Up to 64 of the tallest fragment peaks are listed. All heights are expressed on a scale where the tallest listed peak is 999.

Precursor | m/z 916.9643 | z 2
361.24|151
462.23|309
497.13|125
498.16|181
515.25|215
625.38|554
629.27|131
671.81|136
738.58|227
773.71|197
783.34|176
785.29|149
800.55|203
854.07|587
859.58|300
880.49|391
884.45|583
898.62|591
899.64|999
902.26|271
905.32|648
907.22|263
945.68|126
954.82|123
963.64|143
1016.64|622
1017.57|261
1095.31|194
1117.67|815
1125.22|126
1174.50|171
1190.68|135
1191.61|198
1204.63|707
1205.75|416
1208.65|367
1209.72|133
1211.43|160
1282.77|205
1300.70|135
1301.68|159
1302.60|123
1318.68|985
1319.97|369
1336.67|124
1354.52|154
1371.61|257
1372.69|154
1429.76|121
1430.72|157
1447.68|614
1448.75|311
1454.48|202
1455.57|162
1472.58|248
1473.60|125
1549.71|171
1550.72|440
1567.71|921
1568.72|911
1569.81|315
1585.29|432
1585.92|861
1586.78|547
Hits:
- ASNLENSTYDLYTIPK(+4) - near certain, 99%
Mods: a SILAC label on K16 | Calculated mass: 1831.9142 Da | Precursor error: -0.1 ppm | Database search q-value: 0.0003 | Taxon: Homo sapiens | Precursor neutral mass: 1831.914 Da
Assignments:
1318.68	y11
1567.71	b14-H2O
1568.72	b14-H2O isotope
1585.92	b14
1117.67	y9
1204.63	y10
1016.64	y8
1447.68	y12
625.38	y5
1586.78	b14 isotope
1205.75	y10 isotope
1208.65	b11
1448.75	y12 isotope
462.23	y4
1017.57	y8 isotope
1371.61	b12
1472.58	b13
738.58	y6
515.25	b5
1191.61	b11-NH3
1095.31	b10
498.16	b5-NH3
1301.68	y11-NH3
1430.72	y12-NH3
1372.69	b12 isotope
1354.52	b12-NH3
361.24	y3
1300.70	y11-H2O
1209.72	b11 isotope
629.27	b6
497.13	b5-H2O
1473.60	b13 isotope
1302.60	y11-NH3 isotope
1429.76	y12-H2O

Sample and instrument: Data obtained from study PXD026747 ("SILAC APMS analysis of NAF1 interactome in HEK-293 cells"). Organism: Homo sapiens. The sample: strain: Flp-In T-REx 293; material: cells; time: 3 h induction. The peptides result from digestion with trypsin. MS instrument: LTQ Orbitrap Elite. Fragment masses are of low resolution, good to about 0.5 m/z.